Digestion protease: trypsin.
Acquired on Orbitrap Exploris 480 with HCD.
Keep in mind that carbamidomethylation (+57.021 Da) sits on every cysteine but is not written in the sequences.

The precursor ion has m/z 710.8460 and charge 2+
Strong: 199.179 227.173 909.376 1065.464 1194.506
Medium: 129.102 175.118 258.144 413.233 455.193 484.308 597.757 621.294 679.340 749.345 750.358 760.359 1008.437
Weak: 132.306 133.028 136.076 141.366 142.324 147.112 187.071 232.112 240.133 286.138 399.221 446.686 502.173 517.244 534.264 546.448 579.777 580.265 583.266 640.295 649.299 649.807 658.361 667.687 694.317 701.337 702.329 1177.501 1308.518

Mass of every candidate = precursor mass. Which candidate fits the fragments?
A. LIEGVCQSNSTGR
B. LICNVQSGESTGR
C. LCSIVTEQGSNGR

Candidate A, LIEGVCQSNSTGR.

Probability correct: 99%
Assigned peaks: {"y1": 175.118, "int(EG)": 187.071, "a2": 199.179, "b2": 227.173, "int(EGV)": 286.138, "int(IEGV)": 399.221, "b4": 413.233, "y8-NH3++": 446.686, "y8++": 455.193, "y5": 534.264, "y11++": 597.757, "y6": 621.294, "p-NH3++": 702.329, "y7": 749.345, "y8": 909.376, "y9": 1008.437, "y10": 1065.464, "y11-NH3": 1177.501, "y11": 1194.506}